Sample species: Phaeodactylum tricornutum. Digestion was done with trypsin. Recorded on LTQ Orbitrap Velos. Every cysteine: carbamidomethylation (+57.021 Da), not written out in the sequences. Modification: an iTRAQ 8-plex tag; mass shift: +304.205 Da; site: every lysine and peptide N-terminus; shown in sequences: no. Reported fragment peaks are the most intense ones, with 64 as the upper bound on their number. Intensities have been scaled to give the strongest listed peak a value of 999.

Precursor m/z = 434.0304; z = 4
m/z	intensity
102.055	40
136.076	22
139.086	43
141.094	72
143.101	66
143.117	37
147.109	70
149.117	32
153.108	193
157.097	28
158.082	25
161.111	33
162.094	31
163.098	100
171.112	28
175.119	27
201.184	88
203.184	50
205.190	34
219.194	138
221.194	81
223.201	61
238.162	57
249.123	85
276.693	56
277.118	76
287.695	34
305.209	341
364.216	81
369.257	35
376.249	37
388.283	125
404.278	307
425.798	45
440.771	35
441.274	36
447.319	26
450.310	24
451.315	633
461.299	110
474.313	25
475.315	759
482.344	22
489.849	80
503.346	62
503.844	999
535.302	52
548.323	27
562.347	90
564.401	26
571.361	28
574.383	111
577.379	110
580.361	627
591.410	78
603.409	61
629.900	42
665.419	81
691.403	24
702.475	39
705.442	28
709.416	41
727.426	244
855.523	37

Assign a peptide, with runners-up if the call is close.
#1 VAVKFEK (confidence 99%)

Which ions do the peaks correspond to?
451.315 (y1) | 580.361 (y2) | 727.426 (y3) | 364.216 (y3^2) | 629.900 (y5^2) | 665.419 (y6^2) | 404.278 (b1) | 475.315 (b2) | 574.383 (b3) | 503.844 (b4^2) | 577.379 (b5^2) | 562.347 (y2-18) | 709.416 (y3-18) | 571.361 (y4-18^2) | 447.319 (a2) | 143.117 (internal-AV-28) | 171.112 (internal-AV) | 249.123 (internal-FE-28) | 277.118 (internal-FE) | 603.409 (internal-AVK) | 102.055 (immonium E) | 305.209 (whole tag)